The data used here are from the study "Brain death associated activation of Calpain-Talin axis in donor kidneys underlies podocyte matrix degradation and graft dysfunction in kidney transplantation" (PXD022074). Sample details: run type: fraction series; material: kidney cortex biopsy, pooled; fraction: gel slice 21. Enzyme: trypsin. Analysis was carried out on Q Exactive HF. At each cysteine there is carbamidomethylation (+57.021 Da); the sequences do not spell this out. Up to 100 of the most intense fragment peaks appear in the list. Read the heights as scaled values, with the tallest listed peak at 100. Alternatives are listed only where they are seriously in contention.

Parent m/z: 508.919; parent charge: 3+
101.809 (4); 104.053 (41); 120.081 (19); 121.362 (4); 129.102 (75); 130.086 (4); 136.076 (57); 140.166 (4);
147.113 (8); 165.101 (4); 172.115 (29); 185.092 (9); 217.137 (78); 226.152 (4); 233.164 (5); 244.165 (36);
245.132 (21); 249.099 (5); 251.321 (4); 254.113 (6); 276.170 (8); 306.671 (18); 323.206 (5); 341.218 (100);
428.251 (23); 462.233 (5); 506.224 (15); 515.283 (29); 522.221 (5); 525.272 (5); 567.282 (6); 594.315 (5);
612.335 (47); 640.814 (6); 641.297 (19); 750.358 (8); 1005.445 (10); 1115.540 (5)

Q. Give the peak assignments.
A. 104.053 is M immonium, 120.081 is F immonium, 129.102 is y1-H2O, 130.086 is y1-NH3, 136.076 is Y immonium, 147.113 is y1, 185.092 is PS internal, 217.137 is a2, 244.165 is y2, 245.132 is b2, 276.170 is FK internal, 306.671 is y6²⁺, 323.206 is y3-H2O, 341.218 is y3, 428.251 is y4, 506.224 is FKDD internal, 515.283 is y5, 522.221 is KDDY internal, 567.282 is y10²⁺, 612.335 is y6, 640.814 is y11²⁺, 641.297 is b11²⁺, 750.358 is b6, 1005.445 is y9, 1115.540 is y10-H2O

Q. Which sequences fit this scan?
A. MLFKDDYPSSPPK, probability 99%

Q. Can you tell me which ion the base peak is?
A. The signal at m/z 341.218 is annotated y3: the last 3 residues (PPK), charge 1+.

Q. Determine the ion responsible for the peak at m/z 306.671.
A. The peak at m/z 306.671 is y6²⁺: the last 6 residues (PSSPPK), charge 2+.

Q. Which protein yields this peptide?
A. SUMO-conjugating enzyme UBC9 (UBE2I, P63279), residues 62 to 74.

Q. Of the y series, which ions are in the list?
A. y1, y2, y3, y4, y5, y6, y9, y10 and y11.